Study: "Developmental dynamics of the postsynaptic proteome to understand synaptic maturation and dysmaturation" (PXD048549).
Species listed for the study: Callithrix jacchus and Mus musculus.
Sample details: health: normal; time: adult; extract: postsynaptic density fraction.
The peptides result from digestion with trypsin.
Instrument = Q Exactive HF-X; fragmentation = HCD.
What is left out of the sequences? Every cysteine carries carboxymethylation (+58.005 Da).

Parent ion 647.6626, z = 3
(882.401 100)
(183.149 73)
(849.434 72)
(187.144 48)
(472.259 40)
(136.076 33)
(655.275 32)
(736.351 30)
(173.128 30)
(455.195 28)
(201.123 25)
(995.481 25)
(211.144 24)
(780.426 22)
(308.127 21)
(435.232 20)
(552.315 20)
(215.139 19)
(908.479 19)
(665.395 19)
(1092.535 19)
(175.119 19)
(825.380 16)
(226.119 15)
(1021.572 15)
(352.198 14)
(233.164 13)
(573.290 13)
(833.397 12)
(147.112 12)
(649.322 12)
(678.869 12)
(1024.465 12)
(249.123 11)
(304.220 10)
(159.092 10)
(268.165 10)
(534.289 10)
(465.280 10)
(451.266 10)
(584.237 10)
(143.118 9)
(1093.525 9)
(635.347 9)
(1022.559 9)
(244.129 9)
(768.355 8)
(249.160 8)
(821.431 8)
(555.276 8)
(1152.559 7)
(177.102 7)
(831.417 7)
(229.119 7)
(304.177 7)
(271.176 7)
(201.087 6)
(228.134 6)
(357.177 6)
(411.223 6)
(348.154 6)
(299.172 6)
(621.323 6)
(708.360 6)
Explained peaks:
136.076 immonium Y
147.112 y1
173.128 a2
183.149 int(LP-CO)
201.087 int(AE)
201.123 b2
211.144 int(LP)
228.134 int(IGG)
229.119 int(LD)
244.129 int(DK)
268.165 int(PIG)
299.172 int(GGLA)
308.127 y2
348.154 int(AEF)
455.195 y3
534.289 int(KEYL)
555.276 b5-H2O
573.290 b5
584.237 y4
655.275 y5
708.360 a6
736.351 b6
768.355 y6
825.380 y7
831.417 b7-H2O
849.434 b7
882.401 y8
995.481 y9
1092.535 y10
Interpretation: SLDKEYLPIGGLAEFCK
Posterior probability: 99%
Calculated monoisotopic mass: 1939.9601 Da
Precursor error: +3.0 ppm
Intensity explained: 58%
Cleavages seen: 13 of 16
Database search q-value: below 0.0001
From protein: Aspartate aminotransferase (GOT2, U3DL70)
Position in protein: 91-107
Taxon: Callithrix jacchus
Order not shown by the fragments: S1-L2, D3-E5